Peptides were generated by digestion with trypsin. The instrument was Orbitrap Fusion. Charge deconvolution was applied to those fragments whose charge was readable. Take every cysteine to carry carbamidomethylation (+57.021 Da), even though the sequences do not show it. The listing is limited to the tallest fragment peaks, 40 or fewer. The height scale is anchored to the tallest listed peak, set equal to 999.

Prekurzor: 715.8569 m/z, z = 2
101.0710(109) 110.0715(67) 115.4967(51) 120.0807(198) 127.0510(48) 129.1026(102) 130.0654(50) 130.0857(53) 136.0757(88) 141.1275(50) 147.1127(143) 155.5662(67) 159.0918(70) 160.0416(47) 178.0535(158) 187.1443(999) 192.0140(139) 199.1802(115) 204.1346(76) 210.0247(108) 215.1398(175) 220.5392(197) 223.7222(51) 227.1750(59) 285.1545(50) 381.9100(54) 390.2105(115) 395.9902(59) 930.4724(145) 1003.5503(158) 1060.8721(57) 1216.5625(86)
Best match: TLGNDPSGWLWGK, 0.90
Modifications: none
Molecular formula: C66H95N17O19
Theoretical neutral mass: 1429.6990 Da
Precursor mass error: +0.2 ppm
Intensity explained: 51%
Bonds covered: 5 of 12
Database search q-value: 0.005
Neutral mass: 1429.699 Da
Assigned peaks: {"y1-H2O+": 129.1026, "y1-NH3+": 130.0857, "y1+": 147.1127, "immonium W": 159.0918, "a2+": 187.1443, "y2+": 204.1346, "b2+": 215.1398, "int(LGN)": 285.1545, "y3+": 390.2105, "y8+": 930.4724, "y11+": 1216.5625}